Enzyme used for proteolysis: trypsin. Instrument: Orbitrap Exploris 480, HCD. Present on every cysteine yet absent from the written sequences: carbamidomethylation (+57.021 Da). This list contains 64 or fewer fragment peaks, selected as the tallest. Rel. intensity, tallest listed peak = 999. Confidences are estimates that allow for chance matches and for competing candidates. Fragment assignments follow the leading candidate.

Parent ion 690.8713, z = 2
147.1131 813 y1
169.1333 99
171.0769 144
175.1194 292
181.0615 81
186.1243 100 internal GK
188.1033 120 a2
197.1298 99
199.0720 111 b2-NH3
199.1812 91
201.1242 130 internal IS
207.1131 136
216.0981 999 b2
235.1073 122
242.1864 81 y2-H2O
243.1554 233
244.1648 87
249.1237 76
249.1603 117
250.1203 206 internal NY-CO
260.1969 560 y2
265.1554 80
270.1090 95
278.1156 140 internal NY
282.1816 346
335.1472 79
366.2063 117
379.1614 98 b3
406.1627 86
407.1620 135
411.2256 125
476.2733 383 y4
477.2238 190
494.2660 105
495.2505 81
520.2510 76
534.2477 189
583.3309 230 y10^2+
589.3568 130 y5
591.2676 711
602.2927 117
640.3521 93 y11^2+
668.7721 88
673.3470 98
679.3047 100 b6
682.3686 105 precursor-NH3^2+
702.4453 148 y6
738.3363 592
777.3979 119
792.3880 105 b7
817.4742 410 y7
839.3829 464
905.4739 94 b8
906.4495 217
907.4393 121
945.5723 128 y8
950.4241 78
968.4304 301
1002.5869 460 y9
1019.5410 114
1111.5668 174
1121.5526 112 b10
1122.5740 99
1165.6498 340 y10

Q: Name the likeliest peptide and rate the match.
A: TNYGKDLISELK
Confidence: 99%

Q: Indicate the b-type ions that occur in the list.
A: b2, b3, b6, b7, b8 and b10.

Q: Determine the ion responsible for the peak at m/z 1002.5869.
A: m/z 1002.5869 corresponds to y9, i.e. the last 9 residues (GKDLISELK), charge 1+.

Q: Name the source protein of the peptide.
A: Annexin (692381, Q9NL61), residues 65 to 76; it is shared, with other genes numbering 1.